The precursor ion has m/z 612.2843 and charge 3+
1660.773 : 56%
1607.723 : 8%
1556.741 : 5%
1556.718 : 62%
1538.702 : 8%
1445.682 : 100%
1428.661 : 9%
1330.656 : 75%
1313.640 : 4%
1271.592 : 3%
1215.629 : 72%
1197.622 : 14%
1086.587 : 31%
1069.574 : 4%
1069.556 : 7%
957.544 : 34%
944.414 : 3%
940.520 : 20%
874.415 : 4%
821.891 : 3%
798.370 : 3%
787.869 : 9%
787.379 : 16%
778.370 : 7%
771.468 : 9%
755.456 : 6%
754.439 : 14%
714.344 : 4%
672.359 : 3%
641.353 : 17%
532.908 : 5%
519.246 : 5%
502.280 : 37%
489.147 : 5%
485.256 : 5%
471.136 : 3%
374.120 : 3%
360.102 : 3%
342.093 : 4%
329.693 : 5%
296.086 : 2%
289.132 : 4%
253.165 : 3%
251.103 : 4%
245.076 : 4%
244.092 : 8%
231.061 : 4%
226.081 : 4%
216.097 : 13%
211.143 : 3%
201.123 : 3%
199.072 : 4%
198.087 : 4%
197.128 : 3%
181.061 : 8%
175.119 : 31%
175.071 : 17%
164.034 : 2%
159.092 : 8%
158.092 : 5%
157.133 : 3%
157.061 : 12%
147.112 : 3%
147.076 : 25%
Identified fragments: 175.12 y1 | 502.28 y4 | 329.69 y5++ | 771.47 y6 | 957.54 y7 | 1086.59 y8 | 1215.63 y9 | 1330.66 y10 | 1445.68 y11 | 787.38 y12++ | 1660.77 y13 | 175.07 b2 | 158.09 y1-NH3 | 289.13 y2-NH3 | 485.26 y4-NH3 | 641.35 y5-NH3 | 754.44 y6-NH3 | 940.52 y7-NH3 | 1069.56 y8-NH3 | 1197.62 y9-H2O | 1313.64 y10-NH3 | 1428.66 y11-NH3 | 714.34 y11-H2O++ | 1556.72 y12-NH3 | 778.37 y12-H2O++ | 821.89 y13-H2O++ | 157.06 b2-H2O | 244.09 b3-H2O | 147.08 a2 | 197.13 PV internal | 198.09 SQ-H2O internal | 216.10 SQ internal | 231.06 DD internal | 245.08 DE internal | 342.09 DDE-H2O internal | 360.10 DDE internal | 374.12 DEE internal | 489.15 DDEE internal | 159.09 imm W
Best candidate: SSSQDDEEWLRPVMR
Est. probability: 99%
Next best: -
Modifications: none | Error: -0.3 ppm | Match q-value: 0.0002 | Source protein: SWI/SNF complex subunit SMARCC1 (SMARCC1, Q92922) | Neutral mass: 1833.831 Da | Peptide ends: one end was not made by the enzyme

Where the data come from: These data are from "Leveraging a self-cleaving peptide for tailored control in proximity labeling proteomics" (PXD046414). Sample origin: Homo sapiens. Conditions of this sample: material: cells; extract: streptavidin pull-down of biotinylated proteins. Digest: trypsin. Instrument of acquisition: Q Exactive HF. Processing: isotope clusters collapsed and converted to charge 1; other peaks left as measured.